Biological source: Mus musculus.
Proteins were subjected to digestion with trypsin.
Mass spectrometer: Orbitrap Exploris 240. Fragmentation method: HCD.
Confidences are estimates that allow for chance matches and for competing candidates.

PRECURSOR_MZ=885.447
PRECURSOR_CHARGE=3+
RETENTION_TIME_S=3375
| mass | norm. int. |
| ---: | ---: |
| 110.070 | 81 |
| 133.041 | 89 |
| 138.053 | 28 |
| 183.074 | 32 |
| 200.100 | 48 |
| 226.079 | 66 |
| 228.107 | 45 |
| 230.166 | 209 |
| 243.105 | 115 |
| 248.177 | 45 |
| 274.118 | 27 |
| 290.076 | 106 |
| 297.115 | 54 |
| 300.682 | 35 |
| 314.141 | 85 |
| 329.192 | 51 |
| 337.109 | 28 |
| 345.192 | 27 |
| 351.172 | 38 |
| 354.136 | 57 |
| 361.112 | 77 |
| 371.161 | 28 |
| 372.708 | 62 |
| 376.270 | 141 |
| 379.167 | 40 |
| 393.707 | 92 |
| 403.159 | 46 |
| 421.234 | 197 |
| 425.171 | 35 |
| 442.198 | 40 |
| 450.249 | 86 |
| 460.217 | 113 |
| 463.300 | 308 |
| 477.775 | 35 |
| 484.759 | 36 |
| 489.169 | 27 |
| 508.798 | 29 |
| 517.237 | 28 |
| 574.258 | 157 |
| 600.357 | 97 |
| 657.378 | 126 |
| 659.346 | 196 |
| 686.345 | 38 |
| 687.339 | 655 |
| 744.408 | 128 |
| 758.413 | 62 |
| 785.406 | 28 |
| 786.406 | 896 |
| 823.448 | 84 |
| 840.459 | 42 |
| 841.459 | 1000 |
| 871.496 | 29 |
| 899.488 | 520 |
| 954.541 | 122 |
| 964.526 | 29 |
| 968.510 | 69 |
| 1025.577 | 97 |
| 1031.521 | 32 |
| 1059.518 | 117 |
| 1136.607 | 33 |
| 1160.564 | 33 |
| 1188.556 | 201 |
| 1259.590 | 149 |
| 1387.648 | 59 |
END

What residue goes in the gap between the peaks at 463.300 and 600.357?
Difference 137.057, in line with histidine (H) (residue mass 137.059).

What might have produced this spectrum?
(tmt)-DDGGIVIC(cam)EAQNQALPSGHSK(tmt)
Probability: 0.99

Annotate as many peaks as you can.
* 110.070 = imm. H
* 133.041 = imm. C(cam)
* 200.100 = int. AQ
* 230.166 = cleaved tag
* 243.105 = int. QN
* 274.118 = int. IC(cam)
* 290.076 = int. C(cam)E
* 300.682 = y3++
* 314.141 = int. AQN
* 329.192 = y4++
* 345.192 = b1
* 361.112 = int. C(cam)EA
* 371.161 = int. QNQ
* 372.708 = y5++
* 376.270 = y1
* 379.167 = int. PSGH
* 403.159 = int. IC(cam)E
* 421.234 = y6++
* 442.198 = int. AQNQ
* 460.217 = b2
* 463.300 = y2
* 477.775 = y7++
* 489.169 = int. C(cam)EAQ
* 517.237 = b3
* 574.258 = b4
* 600.357 = y3
* 657.378 = y4
* 659.346 = a5
* 687.339 = b5
* 744.408 = y5
* 758.413 = a6
* 786.406 = b6
* 823.448 = y6-H2O
* 841.459 = y6
* 871.496 = a7
* 899.488 = b7
* 954.541 = y7
* 1025.577 = y8
* 1031.521 = a8
* 1059.518 = b8
* 1136.607 = y9-NH3
* 1160.564 = a9
* 1188.556 = b9
* 1259.590 = b10
* 1387.648 = b11

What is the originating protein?
Cell adhesion molecule 4 (Cadm4, Q8R464), residues 192 to 212.